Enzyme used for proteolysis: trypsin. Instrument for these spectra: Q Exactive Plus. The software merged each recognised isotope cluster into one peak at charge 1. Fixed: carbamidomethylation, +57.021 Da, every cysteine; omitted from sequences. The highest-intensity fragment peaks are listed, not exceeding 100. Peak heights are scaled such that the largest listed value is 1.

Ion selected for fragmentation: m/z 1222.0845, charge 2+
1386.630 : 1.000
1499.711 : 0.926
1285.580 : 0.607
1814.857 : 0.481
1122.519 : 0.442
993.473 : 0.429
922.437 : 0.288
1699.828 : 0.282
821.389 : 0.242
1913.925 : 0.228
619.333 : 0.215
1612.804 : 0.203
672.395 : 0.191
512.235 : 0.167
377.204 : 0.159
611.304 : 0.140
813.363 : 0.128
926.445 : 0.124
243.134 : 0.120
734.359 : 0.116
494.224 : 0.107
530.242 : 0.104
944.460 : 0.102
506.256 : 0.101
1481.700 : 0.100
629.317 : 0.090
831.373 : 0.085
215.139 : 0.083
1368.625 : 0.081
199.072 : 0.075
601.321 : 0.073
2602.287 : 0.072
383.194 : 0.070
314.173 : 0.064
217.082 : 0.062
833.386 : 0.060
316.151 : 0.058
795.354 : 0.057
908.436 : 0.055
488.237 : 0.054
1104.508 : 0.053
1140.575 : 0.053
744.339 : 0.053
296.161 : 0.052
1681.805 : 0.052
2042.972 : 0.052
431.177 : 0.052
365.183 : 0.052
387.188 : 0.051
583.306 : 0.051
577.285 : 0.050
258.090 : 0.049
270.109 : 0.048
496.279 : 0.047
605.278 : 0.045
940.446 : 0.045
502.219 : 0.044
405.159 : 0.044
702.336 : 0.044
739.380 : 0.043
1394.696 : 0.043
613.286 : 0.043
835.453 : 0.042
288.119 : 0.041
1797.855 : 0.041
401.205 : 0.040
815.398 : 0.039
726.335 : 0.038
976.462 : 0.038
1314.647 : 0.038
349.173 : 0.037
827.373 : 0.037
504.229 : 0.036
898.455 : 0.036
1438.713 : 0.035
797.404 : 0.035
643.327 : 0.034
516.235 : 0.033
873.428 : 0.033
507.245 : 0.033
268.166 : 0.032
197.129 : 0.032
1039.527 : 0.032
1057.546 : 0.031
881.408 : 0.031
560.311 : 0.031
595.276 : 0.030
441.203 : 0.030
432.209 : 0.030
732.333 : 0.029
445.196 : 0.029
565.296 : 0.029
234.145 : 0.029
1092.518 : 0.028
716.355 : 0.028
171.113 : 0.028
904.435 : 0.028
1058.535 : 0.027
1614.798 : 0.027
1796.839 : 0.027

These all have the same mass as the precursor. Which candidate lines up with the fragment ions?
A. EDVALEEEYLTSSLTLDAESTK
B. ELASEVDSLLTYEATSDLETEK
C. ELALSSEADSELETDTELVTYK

The answer is B. Compare the matched b and y ions: 0 for A, 24 for B and 3 for C.

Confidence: 0.99
Assignments: int SE-H2O (199.072); a2 (215.139); int SE (217.082); b2 (243.134); int ASE-H2O (270.109); int ASE (288.119); b3-H2O (296.161); b3 (314.173); int SEV (316.151); y3 (377.204); b4-H2O (383.194); int ASEV (387.188); b4 (401.205); int SEVD (431.177); int SDLE (445.196); y4-H2O (488.237); int LTYE (507.245); b5-H2O (512.235); b5 (530.242); y5-H2O (601.321); b6-H2O (611.304); y5 (619.333); b6 (629.317); b7-H2O (726.335); y6 (734.359); b7 (744.339); b8-H2O (813.363); y7 (821.389); b8 (831.373); y8-H2O (904.435); y8 (922.437); b9-H2O (926.445); b9 (944.460); y9 (993.473); b10-H2O (1039.527); b10 (1057.546); y20-NH3++ (1092.518); y10-H2O (1104.508); y10 (1122.519); b11-H2O (1140.575); y11 (1285.580); y12-H2O (1368.625); y12 (1386.630); y13-H2O (1481.700); y13 (1499.711); y14 (1612.804); y15-H2O (1681.805); y15 (1699.828); y16-H2O (1796.839); y16-H2O isotope (1797.855); y16 (1814.857); y17 (1913.925); y18 (2042.972)